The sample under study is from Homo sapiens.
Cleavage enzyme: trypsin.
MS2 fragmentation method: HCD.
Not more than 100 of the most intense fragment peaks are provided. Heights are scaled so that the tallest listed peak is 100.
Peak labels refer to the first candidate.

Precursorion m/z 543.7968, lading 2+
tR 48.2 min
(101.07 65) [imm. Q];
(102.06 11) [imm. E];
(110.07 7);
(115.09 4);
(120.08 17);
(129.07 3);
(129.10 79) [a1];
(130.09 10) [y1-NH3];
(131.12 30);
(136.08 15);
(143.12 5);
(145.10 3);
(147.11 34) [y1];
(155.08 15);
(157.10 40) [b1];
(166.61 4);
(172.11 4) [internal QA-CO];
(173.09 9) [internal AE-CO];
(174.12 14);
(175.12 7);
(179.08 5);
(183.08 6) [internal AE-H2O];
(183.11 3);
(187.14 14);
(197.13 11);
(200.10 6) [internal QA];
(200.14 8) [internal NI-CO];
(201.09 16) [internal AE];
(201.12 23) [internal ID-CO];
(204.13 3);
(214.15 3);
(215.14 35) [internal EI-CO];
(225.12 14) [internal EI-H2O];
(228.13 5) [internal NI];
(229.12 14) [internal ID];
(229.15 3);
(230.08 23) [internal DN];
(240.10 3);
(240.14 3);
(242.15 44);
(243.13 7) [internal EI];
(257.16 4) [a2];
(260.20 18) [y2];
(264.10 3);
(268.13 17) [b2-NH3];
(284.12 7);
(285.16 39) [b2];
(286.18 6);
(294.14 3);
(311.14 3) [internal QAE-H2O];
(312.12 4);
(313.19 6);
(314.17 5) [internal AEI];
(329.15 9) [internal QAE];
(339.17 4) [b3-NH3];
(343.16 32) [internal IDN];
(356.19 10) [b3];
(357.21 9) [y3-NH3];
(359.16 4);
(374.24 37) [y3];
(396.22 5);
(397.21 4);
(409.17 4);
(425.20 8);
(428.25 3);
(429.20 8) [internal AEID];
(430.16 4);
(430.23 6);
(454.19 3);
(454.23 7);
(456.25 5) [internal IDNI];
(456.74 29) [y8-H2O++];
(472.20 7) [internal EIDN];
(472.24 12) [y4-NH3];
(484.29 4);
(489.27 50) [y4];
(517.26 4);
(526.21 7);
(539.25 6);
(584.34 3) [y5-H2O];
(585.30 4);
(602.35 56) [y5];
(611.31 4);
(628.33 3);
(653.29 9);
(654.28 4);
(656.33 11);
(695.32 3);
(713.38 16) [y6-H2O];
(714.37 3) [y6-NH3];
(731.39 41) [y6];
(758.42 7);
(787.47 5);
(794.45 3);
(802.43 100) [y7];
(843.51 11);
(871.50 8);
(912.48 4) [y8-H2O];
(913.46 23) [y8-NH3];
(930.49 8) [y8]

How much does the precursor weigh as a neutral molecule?
(m/z − 1.00728) × 2 = 1085.579 Da.

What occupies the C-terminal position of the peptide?
Lysine (K)

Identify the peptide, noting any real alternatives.
[+43.0058]-LQAEIDNIK
Confidence: 99%

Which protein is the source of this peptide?
Keratin, type II cytoskeletal 7 (KRT7, P08729), residues 318 to 326.

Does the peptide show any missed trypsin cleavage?
Count: 0.